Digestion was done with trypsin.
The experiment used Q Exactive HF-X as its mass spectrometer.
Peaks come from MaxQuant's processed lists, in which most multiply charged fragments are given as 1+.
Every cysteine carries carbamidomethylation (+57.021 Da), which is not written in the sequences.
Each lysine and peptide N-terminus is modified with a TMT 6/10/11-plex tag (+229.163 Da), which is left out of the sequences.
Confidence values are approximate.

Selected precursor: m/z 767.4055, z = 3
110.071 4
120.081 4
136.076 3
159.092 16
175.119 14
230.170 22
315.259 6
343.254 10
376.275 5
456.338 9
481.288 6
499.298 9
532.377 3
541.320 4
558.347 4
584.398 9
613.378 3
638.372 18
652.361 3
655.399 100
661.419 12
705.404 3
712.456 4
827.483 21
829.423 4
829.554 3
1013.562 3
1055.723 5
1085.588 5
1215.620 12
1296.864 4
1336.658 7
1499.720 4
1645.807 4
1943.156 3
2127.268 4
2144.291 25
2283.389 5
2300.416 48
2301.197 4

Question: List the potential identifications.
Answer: {"ILQQDWSDLMADPAGVRR": 0.99}

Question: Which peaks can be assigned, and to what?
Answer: {"y6": 655.40, "whole tag": 230.17, "b5": 827.48, "y6-NH3": 638.37, "immonium W": 159.09, "y1": 175.12, "b8": 1215.62, "b1": 343.25, "b3": 584.40, "b2": 456.34, "internal PAGVR": 481.29, "a1": 315.26, "y10": 1085.59, "y5": 558.35, "b4": 712.46, "y5-NH3": 541.32, "b12": 1645.81, "b6": 1013.56}